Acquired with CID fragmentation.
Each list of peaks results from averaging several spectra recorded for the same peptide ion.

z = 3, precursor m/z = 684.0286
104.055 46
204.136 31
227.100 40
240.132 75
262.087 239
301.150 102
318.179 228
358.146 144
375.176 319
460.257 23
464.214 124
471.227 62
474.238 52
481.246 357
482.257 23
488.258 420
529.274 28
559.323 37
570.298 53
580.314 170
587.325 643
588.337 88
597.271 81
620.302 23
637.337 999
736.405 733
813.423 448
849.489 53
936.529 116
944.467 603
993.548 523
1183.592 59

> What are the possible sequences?
NM[Oxidation]IIVPEMIGSIVGVYNGK, probability 0.99

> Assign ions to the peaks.
y6 = 637.337, y7 = 736.405, b5 = 587.325, b8 = 944.467, y10 = 993.548, b7 = 813.423, b4 = 488.258, y4 = 481.246, b3 = 375.176, b2 = 262.087, y3 = 318.179, y5 = 580.314, b3-NH3 = 358.146, y4-NH3 = 464.214, y9 = 936.529, y3-NH3 = 301.150, b5 M+1 = 588.337, b4-NH3 = 471.227, b11-H2O = 1183.592, b5-NH3 = 570.298, y8 = 849.489, Imm-M = 104.055, internal PE = 227.100, y2 = 204.136, y9-NH3²⁺ = 460.257, y6-NH3 = 620.302, y4 M+1 = 482.257

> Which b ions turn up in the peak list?
b2, b3, b4, b5, b7 and b8.

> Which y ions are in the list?
y2, y3, y4, y5, y6, y7, y8, y9 and y10.

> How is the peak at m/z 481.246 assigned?
For m/z 481.246, the assignment is y4: the last 4 residues (YNGK), charge 1+.